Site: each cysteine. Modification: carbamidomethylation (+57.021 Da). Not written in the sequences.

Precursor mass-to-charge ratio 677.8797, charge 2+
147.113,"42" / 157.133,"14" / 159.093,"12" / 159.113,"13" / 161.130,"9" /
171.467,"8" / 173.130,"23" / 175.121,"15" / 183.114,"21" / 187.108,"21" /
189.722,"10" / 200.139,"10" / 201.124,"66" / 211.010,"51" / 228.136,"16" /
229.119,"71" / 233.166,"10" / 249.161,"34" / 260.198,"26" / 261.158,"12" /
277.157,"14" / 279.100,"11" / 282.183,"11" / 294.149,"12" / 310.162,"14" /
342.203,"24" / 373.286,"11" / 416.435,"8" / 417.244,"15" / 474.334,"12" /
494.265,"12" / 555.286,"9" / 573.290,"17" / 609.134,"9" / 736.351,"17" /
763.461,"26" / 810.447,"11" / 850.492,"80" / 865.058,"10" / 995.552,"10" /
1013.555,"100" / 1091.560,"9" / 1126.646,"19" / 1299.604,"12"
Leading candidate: LDIYSTSTTIIK
Match probability: 99%
Mods: none | Chemical formula: C61H103N13O21 | Error: +4.2 ppm | Intensity explained: 56% | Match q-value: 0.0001
Identified fragments:
147.113,y1
201.124,a2
229.119,b2
249.161,internal IY-CO
260.198,y2
277.157,internal IY
342.203,b3
373.286,y3
474.334,y4
763.461,y7
850.492,y8
995.552,y9-H2O
1013.555,y9
1126.646,y10

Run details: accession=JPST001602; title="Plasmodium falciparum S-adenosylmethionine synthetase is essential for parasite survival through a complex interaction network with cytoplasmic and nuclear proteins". Recorded for this sample: organism: Plasmodium falciparum; strain: NF54; extract: streptavidin pull-down of biotinylated proteins; method: nanoLC-MS/MS Orbitrap Exploris 480 DDA positive mode. Proteins were subjected to digestion with trypsin. The method of fragmentation was HCD.